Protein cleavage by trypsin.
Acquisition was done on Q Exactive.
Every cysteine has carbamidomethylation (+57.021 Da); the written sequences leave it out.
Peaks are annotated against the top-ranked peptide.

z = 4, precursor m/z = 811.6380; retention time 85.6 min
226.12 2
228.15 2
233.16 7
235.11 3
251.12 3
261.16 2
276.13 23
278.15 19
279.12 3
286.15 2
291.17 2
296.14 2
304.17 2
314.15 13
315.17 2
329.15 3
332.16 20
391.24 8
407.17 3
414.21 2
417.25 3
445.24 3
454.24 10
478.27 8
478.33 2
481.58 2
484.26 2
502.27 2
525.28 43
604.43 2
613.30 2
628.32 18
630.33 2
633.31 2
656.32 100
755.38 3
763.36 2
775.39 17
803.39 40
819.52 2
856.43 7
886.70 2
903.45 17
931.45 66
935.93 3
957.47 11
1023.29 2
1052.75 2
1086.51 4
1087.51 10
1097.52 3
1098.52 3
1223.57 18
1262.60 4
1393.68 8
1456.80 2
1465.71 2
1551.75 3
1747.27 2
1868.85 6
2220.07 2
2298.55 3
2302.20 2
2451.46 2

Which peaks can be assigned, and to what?
| m/z | ion |
|---|---|
| 278.15 | y2 +MK |
| 391.24 | y3 +I |
| 478.27 | y4 +S |
| 755.38 | y6 +YN |
| 856.43 | y7 +T |
| 957.47 | y8 +T |
| 1086.51 | y9 +E |
| 1223.57 | y10 +H |
| 1393.68 | y12 +GI |
| 1551.75 | y14 +SA |
| 1868.85 | y17 +GME |
| 228.15 | b2 +RA |
| 454.24 | b4 +PE |
| 525.28 | b5 +A |
| 656.32 | b6 +M |
| 803.39 | b7 +F |
| 931.45 | b8 +Q |
| 1262.60 | b11 +PSF |
| 1097.52 | b10-H2O |
| 628.32 | a6 |
| 775.39 | a7 |
| 903.45 | a8 |
| 226.12 | internal QP |
| 233.16 | internal FL-CO |
| 235.11 | internal SF |
| 251.12 | internal MF-CO |
| 261.16 | internal FL |
| 276.13 | internal FQ |
| 279.12 | internal MF |
| 314.15 | internal PSF-H2O |
| 315.17 | internal NSI |
| 332.16 | internal PSF |
| 407.17 | internal MFQ |
| 445.24 | internal PSFL |
| 502.27 | internal PSFLG |
| 633.31 | internal PSFLGM |
| 1098.52 | b10-H2O M+1 |

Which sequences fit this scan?
RAPEAMFQPSFLGMESAGIHETTYNSIMK
Estimated probability: 99%

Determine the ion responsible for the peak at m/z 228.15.
m/z 228.15 is identified as b2, representing the first 2 residues (RA), charge 1+.